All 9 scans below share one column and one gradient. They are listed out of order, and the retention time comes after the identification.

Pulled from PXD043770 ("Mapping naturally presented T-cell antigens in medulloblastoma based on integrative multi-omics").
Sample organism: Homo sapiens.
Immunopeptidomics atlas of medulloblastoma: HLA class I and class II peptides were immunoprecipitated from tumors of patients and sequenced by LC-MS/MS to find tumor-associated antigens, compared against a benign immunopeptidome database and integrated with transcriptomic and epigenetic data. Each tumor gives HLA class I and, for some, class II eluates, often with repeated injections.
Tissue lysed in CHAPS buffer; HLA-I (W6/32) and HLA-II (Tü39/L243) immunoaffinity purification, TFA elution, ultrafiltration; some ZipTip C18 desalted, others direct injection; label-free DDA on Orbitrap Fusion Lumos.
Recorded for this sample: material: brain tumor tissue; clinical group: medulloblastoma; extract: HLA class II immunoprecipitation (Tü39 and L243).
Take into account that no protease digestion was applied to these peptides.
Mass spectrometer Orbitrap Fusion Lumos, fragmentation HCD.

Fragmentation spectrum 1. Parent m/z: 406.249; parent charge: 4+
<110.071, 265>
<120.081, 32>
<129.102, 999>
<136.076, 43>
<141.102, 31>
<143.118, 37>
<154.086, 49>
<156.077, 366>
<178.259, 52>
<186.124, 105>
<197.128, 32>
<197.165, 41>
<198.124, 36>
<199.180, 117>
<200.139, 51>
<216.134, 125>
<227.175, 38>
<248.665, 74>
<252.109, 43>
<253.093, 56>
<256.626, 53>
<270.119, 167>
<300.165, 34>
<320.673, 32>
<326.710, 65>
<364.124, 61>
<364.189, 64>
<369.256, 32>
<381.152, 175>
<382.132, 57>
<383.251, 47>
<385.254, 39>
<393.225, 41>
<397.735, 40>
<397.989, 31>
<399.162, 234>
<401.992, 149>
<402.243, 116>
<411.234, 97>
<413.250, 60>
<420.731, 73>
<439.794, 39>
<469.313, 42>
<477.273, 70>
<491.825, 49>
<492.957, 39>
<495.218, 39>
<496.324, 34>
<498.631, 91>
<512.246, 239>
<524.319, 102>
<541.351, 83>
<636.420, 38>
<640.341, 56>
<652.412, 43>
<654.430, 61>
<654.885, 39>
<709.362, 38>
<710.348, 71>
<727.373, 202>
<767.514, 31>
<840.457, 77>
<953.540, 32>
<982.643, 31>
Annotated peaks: y1 (156.077) | y2 (270.119) | y3 (399.162) | y4 (512.246) | y4++ (256.626) | y5 (640.341) | y5++ (320.673) | y6 (727.373) | y6++ (364.189) | y7 (840.457) | y7++ (420.731) | y8 (953.540) | y8++ (477.273) | y11++ (654.885) | y13+++ (498.631) | b2 (186.124) | b5 (541.351) | b9 (982.643) | b9++ (491.825) | y2-H2O (252.109) | y2-NH3 (253.093) | y3-H2O (381.152) | y3-NH3 (382.132) | y4-NH3 (495.218) | y6-H2O (709.362) | y6-NH3 (710.348) | b4-NH3 (411.234) | b5-NH3 (524.319) | b6-NH3 (652.412) | b6-NH3++ (326.710) | b7-NH3++ (383.251) | b8-NH3++ (439.794) | prec-NH3++++ (401.992) | internal-SK-H2O (198.124) | internal-II-CO (199.180) | internal-SK (216.134) | internal-II (227.175) | internal-GKN (300.165) | internal-GKNI (413.250) | internal-NIKI (469.313) | H immonium (110.071) | prec-NH3++++ 13C (402.243)
Call: KGKNIKIISKIENH, very strong
Elution time: 27.5 minutes

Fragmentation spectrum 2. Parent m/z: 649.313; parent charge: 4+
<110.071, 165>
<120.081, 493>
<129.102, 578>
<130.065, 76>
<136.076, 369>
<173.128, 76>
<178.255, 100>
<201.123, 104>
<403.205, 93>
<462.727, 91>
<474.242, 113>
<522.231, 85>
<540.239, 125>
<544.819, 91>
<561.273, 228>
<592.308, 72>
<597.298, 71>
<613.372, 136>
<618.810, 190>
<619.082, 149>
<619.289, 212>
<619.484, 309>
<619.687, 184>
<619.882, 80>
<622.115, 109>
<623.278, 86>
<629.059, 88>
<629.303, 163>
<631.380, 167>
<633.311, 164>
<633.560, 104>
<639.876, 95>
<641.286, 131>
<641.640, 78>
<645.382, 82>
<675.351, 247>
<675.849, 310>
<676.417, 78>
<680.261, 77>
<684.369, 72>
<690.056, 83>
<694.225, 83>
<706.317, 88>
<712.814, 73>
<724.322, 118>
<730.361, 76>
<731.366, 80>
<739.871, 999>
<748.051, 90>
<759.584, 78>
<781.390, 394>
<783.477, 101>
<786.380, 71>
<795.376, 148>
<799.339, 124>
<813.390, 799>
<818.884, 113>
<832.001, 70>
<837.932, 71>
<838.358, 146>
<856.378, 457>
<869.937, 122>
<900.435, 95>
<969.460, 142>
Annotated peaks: y3 (403.205) | y4 (474.242) | y5 (561.273) | y7 (795.376) | y11++ (618.810) | y12++ (675.351) | y13++ (739.871) | y14++ (813.390) | y15++ (869.937) | b5 (540.239) | b6 (641.286) | b8 (856.378) | b9 (969.460) | b11++ (623.278) | b16++ (900.435) | y13-NH3++ (731.366) | y14-CH4SO++ (781.390) | y15-CH4SO++ (837.932) | b5-H2O (522.231) | b7-H2O (724.322) | b8-H2O (838.358) | prec-CH4SO++++ (633.311) | internal-SL-CO (173.128) | internal-SL (201.123) | H immonium (110.071) | F immonium (120.081) | prec-CH4SO++++ 13C (633.560) | y12++ 13C (675.849)
Call: DSHSLTTNIM(ox)EILRGDFSSANNR, very strong
Elution time: 79.5 minutes

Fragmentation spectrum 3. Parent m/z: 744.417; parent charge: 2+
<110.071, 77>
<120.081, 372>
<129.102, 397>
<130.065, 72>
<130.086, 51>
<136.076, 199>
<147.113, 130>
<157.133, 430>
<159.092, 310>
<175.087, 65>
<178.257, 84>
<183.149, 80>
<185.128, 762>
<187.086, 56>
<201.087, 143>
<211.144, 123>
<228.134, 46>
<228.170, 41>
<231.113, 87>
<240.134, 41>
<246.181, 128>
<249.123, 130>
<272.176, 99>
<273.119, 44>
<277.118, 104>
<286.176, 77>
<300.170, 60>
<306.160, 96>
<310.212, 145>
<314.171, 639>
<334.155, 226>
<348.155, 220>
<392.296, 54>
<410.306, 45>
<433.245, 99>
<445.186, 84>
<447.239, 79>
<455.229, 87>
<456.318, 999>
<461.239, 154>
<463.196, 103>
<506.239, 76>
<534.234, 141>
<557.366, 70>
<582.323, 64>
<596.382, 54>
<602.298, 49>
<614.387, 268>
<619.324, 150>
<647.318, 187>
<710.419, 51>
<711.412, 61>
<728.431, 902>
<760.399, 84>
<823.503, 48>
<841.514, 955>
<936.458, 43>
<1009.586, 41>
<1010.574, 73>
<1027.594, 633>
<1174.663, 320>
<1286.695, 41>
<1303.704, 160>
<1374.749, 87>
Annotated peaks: y1 (147.113) | y2 (246.181) | y4 (456.318) | y5 (557.366) | y6 (614.387) | y7 (728.431) | y8 (841.514) | y9 (1027.594) | y10 (1174.663) | y11 (1303.704) | y12 (1374.749) | b2 (185.128) | b3 (314.171) | b4 (461.239) | b5 (647.318) | b6 (760.399) | y1-H2O (129.102) | y1-NH3 (130.086) | y2-H2O (228.170) | y6-H2O (596.382) | y7-H2O (710.419) | y8-H2O (823.503) | y9-H2O (1009.586) | y9-NH3 (1010.574) | a2 (157.133) | a3 (286.176) | a4 (433.245) | a5 (619.324) | internal-PL-CO (183.149) | internal-AE (201.087) | internal-PL (211.144) | internal-IN (228.134) | internal-EF-CO (249.123) | internal-WI-CO (272.176) | internal-NGT (273.119) | internal-EF (277.118) | internal-WI (300.170) | internal-FW-CO (306.160) | internal-PLV (310.212) | internal-FW (334.155) | internal-AEF (348.155) | internal-EFW-H2O (445.186) | internal-FWI (447.239) | internal-EFW (463.196) | internal-AEFW (534.234) | F immonium (120.081) | W immonium (159.092)
Call: IAEFWINGTPLVK, very strong
Elution time: 78.1 minutes

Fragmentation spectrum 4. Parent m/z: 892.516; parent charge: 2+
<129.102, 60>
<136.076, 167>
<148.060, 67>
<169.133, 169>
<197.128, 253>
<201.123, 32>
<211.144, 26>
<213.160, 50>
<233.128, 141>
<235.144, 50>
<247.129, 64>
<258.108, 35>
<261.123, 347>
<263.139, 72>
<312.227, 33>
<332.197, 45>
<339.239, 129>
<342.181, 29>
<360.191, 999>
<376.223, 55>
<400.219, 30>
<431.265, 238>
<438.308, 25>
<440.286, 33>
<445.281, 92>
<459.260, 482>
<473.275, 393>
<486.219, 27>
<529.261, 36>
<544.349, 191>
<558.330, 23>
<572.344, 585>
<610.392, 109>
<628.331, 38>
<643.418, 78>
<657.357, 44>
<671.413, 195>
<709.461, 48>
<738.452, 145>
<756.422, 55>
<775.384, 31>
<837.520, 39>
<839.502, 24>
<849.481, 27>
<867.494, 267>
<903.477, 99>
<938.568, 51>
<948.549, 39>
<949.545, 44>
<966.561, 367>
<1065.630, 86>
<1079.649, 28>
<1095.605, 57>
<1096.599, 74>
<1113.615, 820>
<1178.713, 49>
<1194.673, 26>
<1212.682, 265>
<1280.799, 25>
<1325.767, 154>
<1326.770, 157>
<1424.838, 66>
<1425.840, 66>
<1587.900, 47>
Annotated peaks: y1 (148.060) | y2 (247.129) | y7 (775.384) | y8 (903.477) | y10 (1113.615) | y11 (1212.682) | y12 (1325.767) | y13 (1424.838) | y14 (1587.900) | b2 (197.128) | b3 (360.191) | b4 (459.260) | b5 (572.344) | b6 (671.413) | b12 (1280.799) | y4-H2O (486.219) | y10-H2O (1095.605) | y11-H2O (1194.673) | b3-H2O (342.181) | a2 (169.133) | a3 (332.197) | a4 (431.265) | a5 (544.349) | a6 (643.418) | internal-PL (211.144) | internal-VI (213.160) | internal-PY-CO (233.128) | internal-YV-CO (235.144) | internal-QE (258.108) | internal-PY (261.123) | internal-YV (263.139) | internal-VIV (312.227) | internal-PLK (339.239) | internal-YVI (376.223) | internal-TGLQ (400.219) | internal-VPLK (438.308) | internal-PLKT (440.286) | internal-PYVI (473.275) | internal-PLKTGL (610.392) | Y immonium (136.076) | y10-H2O 13C (1096.599) | y12 13C (1326.770) | y13 13C (1425.840)
Call: VPYVIVPLKTGLQEVE, very strong
Elution time: 78.9 minutes

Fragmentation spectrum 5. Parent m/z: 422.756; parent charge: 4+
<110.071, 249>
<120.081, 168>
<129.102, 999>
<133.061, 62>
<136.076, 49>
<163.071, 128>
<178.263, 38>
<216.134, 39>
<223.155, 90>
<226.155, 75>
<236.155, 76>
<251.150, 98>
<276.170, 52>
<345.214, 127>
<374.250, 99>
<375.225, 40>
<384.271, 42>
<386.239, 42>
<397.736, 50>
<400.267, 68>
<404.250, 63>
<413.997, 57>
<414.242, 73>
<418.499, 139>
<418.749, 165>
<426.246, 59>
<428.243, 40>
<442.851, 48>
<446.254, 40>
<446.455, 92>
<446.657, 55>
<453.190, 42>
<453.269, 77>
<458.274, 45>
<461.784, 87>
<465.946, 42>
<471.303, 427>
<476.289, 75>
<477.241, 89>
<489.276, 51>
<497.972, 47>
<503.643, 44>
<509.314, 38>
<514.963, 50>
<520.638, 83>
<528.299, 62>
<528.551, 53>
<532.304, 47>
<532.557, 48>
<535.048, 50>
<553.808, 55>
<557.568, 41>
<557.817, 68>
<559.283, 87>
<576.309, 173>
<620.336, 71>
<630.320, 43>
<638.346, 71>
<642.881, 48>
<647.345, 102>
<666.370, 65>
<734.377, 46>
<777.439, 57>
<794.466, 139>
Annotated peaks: y2 (163.071) | y4 (404.250) | y6 (638.346) | y13+++ (520.638) | b2++ (129.102) | b6 (794.466) | b6++ (397.736) | b7++ (461.784) | b10++ (642.881) | b12+++ (509.314) | y4-H2O (386.239) | y6-H2O (620.336) | b6-NH3 (777.439) | b7-NH3++ (453.269) | prec-NH3++++ (418.499) | internal-SFKL (476.289) | F immonium (120.081) | prec-NH3++++ 13C (418.749)
Call: KKRFSFKKSFKLSG, very strong
Elution time: 31.5 minutes

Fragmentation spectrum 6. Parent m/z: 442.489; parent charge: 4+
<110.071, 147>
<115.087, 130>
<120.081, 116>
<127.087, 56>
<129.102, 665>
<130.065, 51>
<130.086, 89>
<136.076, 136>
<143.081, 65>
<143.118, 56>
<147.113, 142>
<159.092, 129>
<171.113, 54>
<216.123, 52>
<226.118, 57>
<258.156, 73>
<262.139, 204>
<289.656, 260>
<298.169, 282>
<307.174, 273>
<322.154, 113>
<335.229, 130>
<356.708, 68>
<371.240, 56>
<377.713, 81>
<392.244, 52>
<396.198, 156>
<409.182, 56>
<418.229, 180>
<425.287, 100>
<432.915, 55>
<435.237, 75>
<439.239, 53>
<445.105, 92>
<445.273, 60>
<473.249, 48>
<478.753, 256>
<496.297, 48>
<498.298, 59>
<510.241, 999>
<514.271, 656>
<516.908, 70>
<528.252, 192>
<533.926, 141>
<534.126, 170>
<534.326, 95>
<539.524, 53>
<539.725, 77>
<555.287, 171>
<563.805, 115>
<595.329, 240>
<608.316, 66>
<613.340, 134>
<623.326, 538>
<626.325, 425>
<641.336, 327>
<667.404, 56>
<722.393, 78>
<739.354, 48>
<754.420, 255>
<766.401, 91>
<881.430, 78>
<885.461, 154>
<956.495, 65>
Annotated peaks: y1 (147.113) | y2 (262.139) | y4 (418.229) | y5 (555.287) | y6 (626.325) | y7 (754.420) | y7++ (377.713) | y8 (885.461) | y9 (956.495) | y9++ (478.753) | y10++ (514.271) | y11++ (563.805) | b5 (528.252) | b6 (641.336) | y1-H2O (129.102) | y1-NH3 (130.086) | y6-H2O (608.316) | b4-H2O (396.198) | b5-H2O (510.241) | b6-H2O (623.326) | b7-H2O (722.393) | a6 (613.340) | internal-AA-CO (115.087) | internal-AA (143.081) | internal-VA-CO (143.118) | internal-VA (171.113) | internal-HGVD (409.182) | H immonium (110.071)
Call: EGARNIVAAMKAHGVDK, very strong
Elution time: 40.6 minutes

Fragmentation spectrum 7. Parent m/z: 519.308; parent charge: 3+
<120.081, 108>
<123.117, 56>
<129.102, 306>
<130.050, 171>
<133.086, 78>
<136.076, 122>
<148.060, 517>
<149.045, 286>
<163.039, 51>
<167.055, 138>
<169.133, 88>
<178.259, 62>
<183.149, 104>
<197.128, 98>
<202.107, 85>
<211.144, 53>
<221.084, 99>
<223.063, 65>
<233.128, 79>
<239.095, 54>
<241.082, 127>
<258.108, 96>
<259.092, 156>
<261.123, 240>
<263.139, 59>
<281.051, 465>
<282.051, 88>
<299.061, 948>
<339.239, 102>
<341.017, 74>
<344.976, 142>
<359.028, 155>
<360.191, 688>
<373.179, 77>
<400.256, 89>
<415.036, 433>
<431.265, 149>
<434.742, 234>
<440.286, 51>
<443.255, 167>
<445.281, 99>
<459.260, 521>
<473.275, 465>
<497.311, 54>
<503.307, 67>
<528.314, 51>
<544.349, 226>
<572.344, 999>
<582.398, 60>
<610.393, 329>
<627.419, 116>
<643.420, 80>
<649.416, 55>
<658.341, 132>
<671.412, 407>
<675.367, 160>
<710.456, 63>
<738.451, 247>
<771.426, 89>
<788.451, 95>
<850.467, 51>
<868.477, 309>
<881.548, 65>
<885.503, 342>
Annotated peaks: y1 (148.060) | y6 (675.367) | y7 (788.451) | y8 (885.503) | y8++ (443.255) | b2 (197.128) | b3 (360.191) | b4 (459.260) | b5 (572.344) | b6 (671.412) | b8 (881.548) | y1-H2O (130.050) | y2-H2O (258.108) | y2-NH3 (259.092) | y6-NH3 (658.341) | y7-NH3 (771.426) | y8-NH3 (868.477) | y8-NH3++ (434.742) | a2 (169.133) | a4 (431.265) | a5 (544.349) | a6 (643.420) | internal-PL-CO (183.149) | internal-PL (211.144) | internal-PY-CO (233.128) | internal-PY (261.123) | internal-YV (263.139) | internal-PLK (339.239) | internal-LKTG (400.256) | internal-PLKT (440.286) | internal-PYVI (473.275) | internal-PLKTG (497.311) | internal-PLKTGL (610.393) | Y immonium (136.076)
Call: VPYVIVPLKTGLQE, very strong
Elution time: 73.8 minutes

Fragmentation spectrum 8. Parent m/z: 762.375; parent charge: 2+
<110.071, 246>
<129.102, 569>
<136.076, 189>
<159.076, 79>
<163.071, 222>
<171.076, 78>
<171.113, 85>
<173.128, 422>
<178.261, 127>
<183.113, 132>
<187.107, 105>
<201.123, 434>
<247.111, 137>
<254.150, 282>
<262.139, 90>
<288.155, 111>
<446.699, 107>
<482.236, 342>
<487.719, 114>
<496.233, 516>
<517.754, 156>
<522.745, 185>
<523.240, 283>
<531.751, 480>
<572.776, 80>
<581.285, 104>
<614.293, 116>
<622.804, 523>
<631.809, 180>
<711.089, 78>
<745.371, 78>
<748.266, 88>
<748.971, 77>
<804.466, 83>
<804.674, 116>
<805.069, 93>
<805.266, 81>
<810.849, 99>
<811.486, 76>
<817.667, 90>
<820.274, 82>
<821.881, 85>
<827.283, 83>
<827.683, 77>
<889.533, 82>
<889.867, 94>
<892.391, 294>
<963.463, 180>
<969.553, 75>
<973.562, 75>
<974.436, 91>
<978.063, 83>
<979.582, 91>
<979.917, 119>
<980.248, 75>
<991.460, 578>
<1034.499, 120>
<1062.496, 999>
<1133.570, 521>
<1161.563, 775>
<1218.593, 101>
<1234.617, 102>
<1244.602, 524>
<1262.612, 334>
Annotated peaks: y2 (163.071) | y3 (262.139) | b2 (159.076) | b8 (892.391) | b8++ (446.699) | b9 (991.460) | b9++ (496.233) | b10 (1062.496) | b10++ (531.751) | b11 (1161.563) | b11++ (581.285) | b12 (1262.612) | b12++ (631.809) | b9-NH3 (974.436) | b9-NH3++ (487.719) | b10-H2O++ (522.745) | b10-NH3++ (523.240) | b11-NH3++ (572.776) | b12-H2O (1244.602) | b12-H2O++ (622.804) | a9 (963.463) | a10 (1034.499) | a11 (1133.570) | a12 (1234.617) | internal-VA (171.113) | internal-VT-CO (173.128) | internal-VT-H2O (183.113) | internal-VS (187.107) | internal-VT (201.123) | internal-TVS (288.155) | Y immonium (136.076)
Call: TGENYRGNVAVTVSG, very strong
Elution time: 42.5 minutes

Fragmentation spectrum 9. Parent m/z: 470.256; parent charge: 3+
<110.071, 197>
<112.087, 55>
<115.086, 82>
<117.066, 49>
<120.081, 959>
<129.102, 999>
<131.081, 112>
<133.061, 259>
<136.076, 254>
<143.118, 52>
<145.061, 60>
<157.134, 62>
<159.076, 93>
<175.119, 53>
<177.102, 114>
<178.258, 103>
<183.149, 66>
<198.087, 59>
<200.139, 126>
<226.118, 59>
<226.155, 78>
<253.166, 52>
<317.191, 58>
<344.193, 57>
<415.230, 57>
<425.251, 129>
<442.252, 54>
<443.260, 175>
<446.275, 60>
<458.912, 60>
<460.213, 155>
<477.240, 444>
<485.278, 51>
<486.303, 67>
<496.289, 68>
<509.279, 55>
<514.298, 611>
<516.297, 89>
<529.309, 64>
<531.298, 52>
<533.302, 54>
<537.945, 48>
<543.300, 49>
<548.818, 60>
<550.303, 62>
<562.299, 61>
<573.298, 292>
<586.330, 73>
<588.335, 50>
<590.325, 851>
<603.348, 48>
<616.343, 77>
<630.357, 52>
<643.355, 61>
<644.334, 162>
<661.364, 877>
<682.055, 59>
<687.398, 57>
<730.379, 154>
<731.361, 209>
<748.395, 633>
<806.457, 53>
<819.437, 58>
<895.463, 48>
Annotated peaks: y1 (133.061) | y4 (477.240) | y5 (590.325) | y8 (895.463) | b2 (145.061) | b4 (344.193) | b5 (443.260) | b6 (514.298) | b7 (661.364) | b8 (748.395) | b9 (819.437) | b12++ (588.335) | y4-NH3 (460.213) | y5-NH3 (573.298) | b3-H2O (198.087) | b5-H2O (425.251) | b6-H2O (496.289) | b7-H2O (643.355) | b7-NH3 (644.334) | a2 (117.066) | a6 (486.303) | internal-SA-CO (131.081) | internal-SA (159.076) | internal-AK (200.139) | internal-KVAF (446.275) | R-NH3 immonium (112.087) | F immonium (120.081)
Call: GSAKVAFSAIRSTN, very strong
Elution time: 39.1 minutes